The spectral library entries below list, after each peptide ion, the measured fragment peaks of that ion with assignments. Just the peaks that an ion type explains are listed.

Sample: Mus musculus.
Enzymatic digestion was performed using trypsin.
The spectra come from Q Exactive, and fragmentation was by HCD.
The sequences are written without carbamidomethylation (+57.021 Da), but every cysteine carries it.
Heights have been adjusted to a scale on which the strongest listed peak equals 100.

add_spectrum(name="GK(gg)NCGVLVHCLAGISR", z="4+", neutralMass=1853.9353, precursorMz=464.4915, mz_array=[133.043, 175.119, 201.124, 237.134, 262.151, 275.080, 298.096, 300.166, 350.218, 375.236, 432.256, 457.237, 503.293, 506.772, 510.251, 563.313, 612.845, 613.349, 616.379, 631.260, 641.361, 776.407, 913.470, 1012.527], intensity_array=[19, 22, 15, 17, 29, 14, 12, 15, 12, 13, 62, 100, 50, 24, 11, 53, 13, 14, 28, 13, 29, 70, 35, 12], ion=["imm C(cam)", "y1", "IS internal", "VH internal", "y2", "NC internal", "HC internal", "b2", "LVH internal", "y3", "y4", "y8^2", "y5", "y9^2", "LVHC internal", "y10^2", "y11^2", "y11^2 13C", "y6", "b5", "y12^2", "y7", "y8", "y9"])
Assignment confidence: secure, 99%